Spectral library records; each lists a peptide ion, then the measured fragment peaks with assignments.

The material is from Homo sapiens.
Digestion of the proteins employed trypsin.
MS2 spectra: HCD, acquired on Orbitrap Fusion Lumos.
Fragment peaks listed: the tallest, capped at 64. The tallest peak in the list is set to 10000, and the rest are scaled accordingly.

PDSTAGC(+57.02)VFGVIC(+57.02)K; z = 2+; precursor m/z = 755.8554
#1 MZ=110.0714|INT=1368
#2 MZ=120.0813|INT=1832 immonium F
#3 MZ=123.8213|INT=529
#4 MZ=127.3942|INT=598
#5 MZ=129.1021|INT=2866 y1-H2O
#6 MZ=130.0865|INT=1455 y1-NH3
#7 MZ=132.9661|INT=672
#8 MZ=133.0434|INT=972 immonium C(cam)
#9 MZ=136.0758|INT=1555
#10 MZ=144.2090|INT=630
#11 MZ=147.1137|INT=1614 y1
#12 MZ=171.0755|INT=878
#13 MZ=173.0942|INT=983 int. TA
#14 MZ=185.0938|INT=4231 a2
#15 MZ=187.9263|INT=889
#16 MZ=199.1093|INT=858
#17 MZ=201.1015|INT=1328
#18 MZ=213.0882|INT=9658 b2
#19 MZ=225.0426|INT=968
#20 MZ=226.1205|INT=1171
#21 MZ=230.1145|INT=1024 int. TAG
#22 MZ=239.0965|INT=1265
#23 MZ=242.1161|INT=1011
#24 MZ=244.1664|INT=1281
#25 MZ=265.1672|INT=814
#26 MZ=267.9309|INT=925
#27 MZ=274.1232|INT=1129 int. IC(+57.02)
#28 MZ=282.1089|INT=1705 b3-H2O
#29 MZ=289.0981|INT=1076 int. AGC(+57.02)
#30 MZ=289.1334|INT=1489 y2-H2O
#31 MZ=300.1214|INT=4106 b3
#32 MZ=304.1665|INT=2219 int. VFG
#33 MZ=307.1447|INT=10000 y2
#34 MZ=355.1626|INT=1278
#35 MZ=357.6332|INT=1006
#36 MZ=365.1448|INT=1583
#37 MZ=383.1588|INT=1871 b4-H2O
#38 MZ=401.1699|INT=900 b4
#39 MZ=420.2313|INT=5796 y3
#40 MZ=454.1964|INT=1709 b5-H2O
#41 MZ=576.3195|INT=3513 y5
#42 MZ=677.5798|INT=1247
#43 MZ=723.3964|INT=4131 y6
#44 MZ=822.4683|INT=1160 y7
#45 MZ=982.4960|INT=1107 y8
#46 MZ=1039.5222|INT=3923 y9
#47 MZ=1110.5477|INT=2698 y10
#48 MZ=1414.6899|INT=1013
Chance of being right: 0.99

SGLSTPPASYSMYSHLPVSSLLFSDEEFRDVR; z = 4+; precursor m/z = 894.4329
#1 MZ=110.0721|INT=2037 immonium H
#2 MZ=136.0760|INT=538 immonium Y
#3 MZ=145.0609|INT=442 b2
#4 MZ=169.0977|INT=463 int. PA
#5 MZ=171.0768|INT=731
#6 MZ=171.1130|INT=848 int. GL
#7 MZ=175.1198|INT=1768 y1
#8 MZ=222.1249|INT=409
#9 MZ=240.1349|INT=579 b3-H2O
#10 MZ=251.1512|INT=434 int. HL
#11 MZ=252.0997|INT=545
#12 MZ=256.1301|INT=703 int. PAS
#13 MZ=258.1459|INT=1953 b3
#14 MZ=266.1513|INT=823 int. PPA
#15 MZ=274.1888|INT=10000 y2
#16 MZ=284.1650|INT=405 int. PVS
#17 MZ=297.1210|INT=582
#18 MZ=315.1310|INT=714
#19 MZ=327.1687|INT=887 b4-H2O
#20 MZ=345.1781|INT=470 b4
#21 MZ=353.1847|INT=823 int. PPAS
#22 MZ=410.2031|INT=908
#23 MZ=428.2186|INT=613 b5-H2O
#24 MZ=475.7428|INT=588 y7 2+
#25 MZ=547.2488|INT=433
#26 MZ=547.7467|INT=498
#27 MZ=552.2416|INT=544
#28 MZ=561.2456|INT=707
#29 MZ=677.2997|INT=536
#30 MZ=748.3338|INT=477
#31 MZ=850.4308|INT=545 y14 2+
#32 MZ=850.9301|INT=875 y14 2+ 13C
#33 MZ=869.3992|INT=418
#34 MZ=933.4692|INT=445 y7-NH3
#35 MZ=948.4828|INT=5522 y16 2+
#36 MZ=949.9980|INT=854
#37 MZ=966.4162|INT=464
#38 MZ=984.4139|INT=1013
#39 MZ=1005.0377|INT=844 y17 2+
#40 MZ=1011.4957|INT=739 y26 3+
#41 MZ=1038.1792|INT=608
#42 MZ=1043.8501|INT=2288 y27 3+
#43 MZ=1045.1442|INT=1135
#44 MZ=1073.5730|INT=569 y18 2+
#45 MZ=1117.0756|INT=1023 y19 2+
#46 MZ=1121.4904|INT=788
#47 MZ=1137.5250|INT=584
#48 MZ=1198.6112|INT=546 y20 2+
#49 MZ=1199.1018|INT=1169
#50 MZ=1199.6260|INT=697
#51 MZ=1234.5640|INT=616
#52 MZ=1235.5848|INT=601
#53 MZ=1264.1304|INT=470 y21 2+
#54 MZ=1282.5944|INT=419 y10-NH3
#55 MZ=1283.6016|INT=438 y10-NH3 13C
#56 MZ=1307.6475|INT=789 y22 2+
#57 MZ=1380.6632|INT=616 y23-NH3 2+
#58 MZ=1389.1807|INT=574 y23 2+
#59 MZ=1428.6763|INT=861
#60 MZ=1433.7115|INT=482
#61 MZ=1468.7408|INT=579
#62 MZ=1516.7721|INT=909
#63 MZ=1517.2479|INT=790
#64 MZ=1622.7749|INT=1564
Chance of being right: 0.99

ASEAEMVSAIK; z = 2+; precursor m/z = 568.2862
#1 MZ=110.0715|INT=1779
#2 MZ=113.0710|INT=1584
#3 MZ=119.0821|INT=1399
#4 MZ=120.0815|INT=1158
#5 MZ=129.1031|INT=3784 y1-H2O
#6 MZ=130.0876|INT=2561 y1-NH3
#7 MZ=131.0823|INT=5059 a2
#8 MZ=136.0764|INT=2056
#9 MZ=141.0670|INT=3875 b2-H2O
#10 MZ=143.1183|INT=1440
#11 MZ=147.1138|INT=5483 y1
#12 MZ=155.0818|INT=2133
#13 MZ=158.0931|INT=2279
#14 MZ=159.0774|INT=5889 b2
#15 MZ=171.0774|INT=1300
#16 MZ=171.1132|INT=1522
#17 MZ=173.0928|INT=807 int. EA-CO
#18 MZ=175.1195|INT=1672
#19 MZ=183.0766|INT=1599 int. EA-H2O
#20 MZ=189.0878|INT=2413 int. SE-CO
#21 MZ=199.0721|INT=2445 int. SE-H2O
#22 MZ=201.0872|INT=2369 int. EA
#23 MZ=201.1035|INT=2477
#24 MZ=201.1228|INT=1099
#25 MZ=217.0836|INT=2988 int. SE
#26 MZ=230.1150|INT=3315
#27 MZ=233.1299|INT=865
#28 MZ=240.1001|INT=817
#29 MZ=240.1365|INT=1014 int. VSA-H2O
#30 MZ=242.1144|INT=1011
#31 MZ=244.1660|INT=889
#32 MZ=258.1476|INT=821 int. VSA
#33 MZ=260.1984|INT=2332 y2
#34 MZ=270.1099|INT=6611 b3-H2O
#35 MZ=270.1837|INT=910
#36 MZ=288.1208|INT=3457 b3
#37 MZ=312.1193|INT=1833
#38 MZ=331.2367|INT=2178 y3
#39 MZ=332.1303|INT=1249 int. AEM
#40 MZ=341.1474|INT=1073 b4-H2O
#41 MZ=341.2189|INT=1176
#42 MZ=350.0680|INT=1763
#43 MZ=359.1584|INT=1455 b4
#44 MZ=367.1617|INT=1194
#45 MZ=368.0779|INT=2058
#46 MZ=418.2697|INT=7632 y4
#47 MZ=443.1671|INT=847
#48 MZ=472.1847|INT=825
#49 MZ=475.2032|INT=850
#50 MZ=517.3384|INT=4553 y5
#51 MZ=538.7723|INT=1797
#52 MZ=560.2477|INT=1661
#53 MZ=589.2636|INT=952
#54 MZ=648.3798|INT=6108 y6
#55 MZ=759.4166|INT=1591 y7-H2O
#56 MZ=766.3925|INT=1218
#57 MZ=777.4212|INT=6963 y7
#58 MZ=807.4385|INT=1504
#59 MZ=848.4615|INT=10000 y8
#60 MZ=852.3486|INT=1115
#61 MZ=906.5085|INT=1831
#62 MZ=949.4059|INT=2113
#63 MZ=959.4860|INT=875 y9-H2O
#64 MZ=977.5032|INT=3843 y9
Chance of being right: 0.99

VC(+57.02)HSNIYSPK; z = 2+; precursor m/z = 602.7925
#1 MZ=110.0721|INT=3623 immonium H
#2 MZ=117.1031|INT=3013
#3 MZ=129.1032|INT=1743 y1-H2O
#4 MZ=130.0872|INT=537 y1-NH3
#5 MZ=133.0439|INT=398 immonium C(cam)
#6 MZ=136.0767|INT=1037 immonium Y
#7 MZ=143.1189|INT=698
#8 MZ=147.1138|INT=1963 y1
#9 MZ=185.0933|INT=382 int. SP
#10 MZ=202.0836|INT=528 int. SN
#11 MZ=225.1000|INT=1076 int. HS
#12 MZ=226.1564|INT=2264 y2-H2O
#13 MZ=232.1128|INT=1533 a2
#14 MZ=243.0815|INT=1543
#15 MZ=244.1671|INT=10000 y2
#16 MZ=260.1079|INT=2268 b2
#17 MZ=262.1677|INT=558
#18 MZ=270.1037|INT=412 int. C(+57.02)H-CO
#19 MZ=281.0720|INT=640
#20 MZ=288.1481|INT=729
#21 MZ=298.0987|INT=2169 int. C(+57.02)H
#22 MZ=306.1578|INT=1425
#23 MZ=315.1680|INT=780 int. SNI
#24 MZ=331.1996|INT=4058 y3
#25 MZ=339.1428|INT=607 int. HSN
#26 MZ=385.1278|INT=380
#27 MZ=397.1678|INT=2008 b3
#28 MZ=424.2346|INT=598
#29 MZ=434.2225|INT=346
#30 MZ=452.2289|INT=1261 int. HSNI
#31 MZ=464.2409|INT=2422 y8-H2O 2+
#32 MZ=473.2462|INT=6699 y8 2+
#33 MZ=476.2535|INT=432 y4-H2O
#34 MZ=484.2001|INT=601 b4
#35 MZ=494.2642|INT=1385 y4
#36 MZ=535.7452|INT=695
#37 MZ=544.2563|INT=1832 y9-H2O 2+
#38 MZ=544.7543|INT=1875 y9-NH3 2+
#39 MZ=553.2627|INT=4666 y9 2+
#40 MZ=580.2311|INT=579 b5-H2O
#41 MZ=585.2767|INT=461
#42 MZ=587.2964|INT=359
#43 MZ=593.7914|INT=731 precursor-H2O 2+
#44 MZ=598.2443|INT=1199 b5
#45 MZ=607.3481|INT=545 y5
#46 MZ=612.2600|INT=790
#47 MZ=615.2925|INT=1001
#48 MZ=666.3060|INT=517
#49 MZ=683.3356|INT=629 a6
#50 MZ=684.3168|INT=1519
#51 MZ=702.3255|INT=1573
#52 MZ=711.3289|INT=1990 b6
#53 MZ=721.3936|INT=1473 y6
#54 MZ=775.3229|INT=428
#55 MZ=790.4159|INT=685 y7-H2O
#56 MZ=808.4254|INT=5737 y7
#57 MZ=844.3448|INT=443
#58 MZ=862.3568|INT=417
#59 MZ=874.3896|INT=733 b7
#60 MZ=927.4757|INT=804 y8-H2O
#61 MZ=943.4163|INT=742 b8-H2O
#62 MZ=945.4851|INT=5562 y8
#63 MZ=961.4232|INT=710 b8
#64 MZ=1105.5132|INT=482 y9
Chance of being right: 0.99

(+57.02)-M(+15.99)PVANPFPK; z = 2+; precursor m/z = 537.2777
#1 MZ=110.0717|INT=298
#2 MZ=113.0718|INT=1664
#3 MZ=120.0817|INT=286 immonium F
#4 MZ=127.0872|INT=252
#5 MZ=129.1033|INT=849 y1-H2O
#6 MZ=130.0874|INT=226 y1-NH3
#7 MZ=136.0762|INT=239
#8 MZ=147.1140|INT=648 y1
#9 MZ=149.0460|INT=1204
#10 MZ=150.0463|INT=351
#11 MZ=155.0828|INT=243
#12 MZ=158.0933|INT=293
#13 MZ=165.1034|INT=183
#14 MZ=167.0566|INT=2494
#15 MZ=168.0572|INT=793
#16 MZ=175.1200|INT=289
#17 MZ=186.0884|INT=200
#18 MZ=198.1033|INT=338
#19 MZ=217.1351|INT=220
#20 MZ=223.0652|INT=601
#21 MZ=224.0655|INT=323
#22 MZ=226.1572|INT=665 y2-H2O
#23 MZ=234.1460|INT=199
#24 MZ=238.1200|INT=404 b2-CH4SO
#25 MZ=239.0969|INT=811
#26 MZ=244.1669|INT=3372 y2
#27 MZ=245.1282|INT=188
#28 MZ=250.1566|INT=312
#29 MZ=274.1235|INT=243 a2
#30 MZ=278.1519|INT=1226
#31 MZ=281.0532|INT=1172
#32 MZ=282.0527|INT=1011
#33 MZ=298.0848|INT=195
#34 MZ=299.0634|INT=10000
#35 MZ=301.0616|INT=2864
#36 MZ=302.1191|INT=279 b2
#37 MZ=306.1472|INT=494
#38 MZ=344.9780|INT=698
#39 MZ=345.9796|INT=815
#40 MZ=346.9768|INT=284
#41 MZ=359.0309|INT=991
#42 MZ=360.0305|INT=1753
#43 MZ=361.0262|INT=517
#44 MZ=382.2106|INT=298
#45 MZ=415.0395|INT=1394
#46 MZ=416.0394|INT=4539
#47 MZ=416.9793|INT=203
#48 MZ=417.0370|INT=1752
#49 MZ=420.1911|INT=287
#50 MZ=434.0530|INT=209
#51 MZ=435.2471|INT=493 y8 2+
#52 MZ=441.2500|INT=739
#53 MZ=472.2249|INT=188 b4
#54 MZ=482.7682|INT=676
#55 MZ=488.2882|INT=1337 y4
#56 MZ=504.1105|INT=1421
#57 MZ=505.2801|INT=848 precursor-CH4SO 2+
#58 MZ=522.2695|INT=636 b5-CH4SO
#59 MZ=586.2676|INT=944 b5
#60 MZ=602.3299|INT=411 y5
#61 MZ=673.3695|INT=1004 y6
#62 MZ=766.3859|INT=339 b7-CH4SO
#63 MZ=772.4407|INT=701 y7
#64 MZ=869.4907|INT=1155 y8
Chance of being right: 0.90